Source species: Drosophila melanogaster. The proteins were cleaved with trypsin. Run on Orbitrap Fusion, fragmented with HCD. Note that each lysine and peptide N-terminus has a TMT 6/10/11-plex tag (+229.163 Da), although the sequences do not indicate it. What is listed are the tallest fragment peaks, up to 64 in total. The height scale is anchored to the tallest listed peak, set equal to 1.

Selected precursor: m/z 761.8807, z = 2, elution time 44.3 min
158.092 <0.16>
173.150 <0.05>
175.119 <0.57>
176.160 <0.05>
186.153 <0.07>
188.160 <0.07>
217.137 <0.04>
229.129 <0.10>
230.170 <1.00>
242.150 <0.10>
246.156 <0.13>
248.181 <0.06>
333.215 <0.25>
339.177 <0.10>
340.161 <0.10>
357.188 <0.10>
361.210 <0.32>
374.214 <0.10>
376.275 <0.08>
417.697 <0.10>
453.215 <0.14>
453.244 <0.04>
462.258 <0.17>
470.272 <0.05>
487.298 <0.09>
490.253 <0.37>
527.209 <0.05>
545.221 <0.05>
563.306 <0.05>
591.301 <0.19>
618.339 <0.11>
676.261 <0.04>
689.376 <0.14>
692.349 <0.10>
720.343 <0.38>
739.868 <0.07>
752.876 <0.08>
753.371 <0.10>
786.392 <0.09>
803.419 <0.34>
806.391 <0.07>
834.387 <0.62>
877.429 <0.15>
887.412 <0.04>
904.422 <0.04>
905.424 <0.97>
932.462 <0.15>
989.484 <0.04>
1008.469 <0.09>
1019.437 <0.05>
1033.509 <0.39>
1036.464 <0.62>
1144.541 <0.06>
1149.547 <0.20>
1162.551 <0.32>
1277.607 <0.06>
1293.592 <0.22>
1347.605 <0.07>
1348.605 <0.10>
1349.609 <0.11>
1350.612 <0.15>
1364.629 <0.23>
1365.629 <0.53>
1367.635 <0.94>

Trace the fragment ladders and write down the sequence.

The precursor appears at m/z 761.8807 with charge 2+; its neutral mass is 1521.747 Da.

The y ions, taken from the C-terminus, build up from water plus a proton (19.018):
y1 175.119: +156.101 = R
y2 246.156: +71.037 = A
y3 374.214: +128.058 = Q
y4 487.298: +113.084 = L/I
y5 618.339: +131.041 = M
y6 689.376: +71.037 = A
y7 803.419: +114.043 = N
y8 932.462: +129.043 = E
y9 1033.509: +101.047 = T
y10 1162.551: +129.042 = E
The whole peptide (MH+) lies 360.20 above the last y ion, matching M with the terminal +229.16

b fragments, read from the N-terminus, starting with one proton (1.007):
b1 361.210: +360.203 = M with the terminal +229.16
b2 490.253: +129.043 = E
b3 591.301: +101.048 = T
b4 720.343: +129.042 = E
b5 834.387: +114.044 = N
b6 905.424: +71.037 = A
b7 1036.464: +131.040 = M
b8 1149.547: +113.083 = L/I
b9 1277.607: +128.060 = Q
Subtracting water and the last b ion from MH+: 227.14 = tentatively A + R, or L/I + N, or Q + V, order unknown

The sequence assigned to this spectrum is METENAMLQAR, and its computed mass is 1521.748 Da. The ladders do not distinguish L from I.

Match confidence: 0.99
Peak annotations: [(158.092, "y1-NH3"), (175.119, "y1"), (229.129, "y2-NH3"), (230.170, "whole tag"), (242.150, "internal LQ"), (246.156, "y2"), (333.215, "a1"), (357.188, "y3-NH3"), (361.210, "b1"), (374.214, "y3"), (462.258, "a2"), (470.272, "y4-NH3"), (487.298, "y4"), (490.253, "b2"), (563.306, "a3"), (591.301, "b3"), (618.339, "y5"), (689.376, "y6"), (692.349, "a4"), (720.343, "b4"), (752.876, "p-H2O^2"), (753.371, "p-NH3^2"), (786.392, "y7-NH3"), (803.419, "y7"), (806.391, "a5"), (834.387, "b5"), (877.429, "a6"), (887.412, "b6-H2O"), (905.424, "b6"), (932.462, "y8"), (1008.469, "a7"), (1019.437, "b7-NH3"), (1033.509, "y9"), (1036.464, "b7"), (1144.541, "y10-H2O"), (1149.547, "b8"), (1162.551, "y10"), (1277.607, "b9")]